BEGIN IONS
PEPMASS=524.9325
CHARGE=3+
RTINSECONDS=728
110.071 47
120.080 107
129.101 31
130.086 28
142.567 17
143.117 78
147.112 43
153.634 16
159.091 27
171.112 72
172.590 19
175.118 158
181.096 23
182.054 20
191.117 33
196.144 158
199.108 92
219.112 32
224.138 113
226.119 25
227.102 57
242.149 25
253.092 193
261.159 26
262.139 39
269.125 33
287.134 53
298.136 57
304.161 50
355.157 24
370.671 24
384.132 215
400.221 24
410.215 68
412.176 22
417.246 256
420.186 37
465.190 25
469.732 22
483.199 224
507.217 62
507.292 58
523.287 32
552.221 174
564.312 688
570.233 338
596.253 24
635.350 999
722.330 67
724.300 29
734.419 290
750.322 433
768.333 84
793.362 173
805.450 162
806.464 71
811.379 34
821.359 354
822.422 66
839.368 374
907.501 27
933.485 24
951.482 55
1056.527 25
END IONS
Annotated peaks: 110.071: immonium H, 120.080: immonium F, 143.117: internal AV-CO, 171.112: internal AV, 175.118: y1, 181.096: internal PT-H2O, 191.117: internal AF-CO, 199.108: internal PT, 219.112: internal AF, 242.149: internal AVA, 253.092: b2, 261.159: internal FL, 287.134: y2-NH3, 304.161: y2, 384.132: b3, 400.221: y3-NH3, 417.246: y3, 420.186: b8 2+, 465.190: b4-H2O, 483.199: b4, 552.221: b5-H2O, 564.312: y4, 570.233: b5, 635.350: y5, 734.419: y6, 750.322: b7-H2O, 768.333: b7, 805.450: y7, 811.379: a8, 821.359: b8-H2O, 839.368: b8
Ranking: {"DHMVSPTAVAFLER": 0.99}
Molecular formula: C69H109N19O21S
Monoisotopic mass: 1571.7766 Da
Intensity explained: 79%
Bonds covered: 11 of 13
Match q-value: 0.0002
Observed mass: 1571.776 Da
Stretches of unproven order: D1-H2, P6-T7

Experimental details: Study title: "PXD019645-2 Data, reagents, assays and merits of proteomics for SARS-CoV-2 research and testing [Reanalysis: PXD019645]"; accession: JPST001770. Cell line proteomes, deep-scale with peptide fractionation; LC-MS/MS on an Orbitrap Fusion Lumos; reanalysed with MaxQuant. Digestion enzyme: trypsin. MS/MS acquired on Orbitrap Fusion Lumos.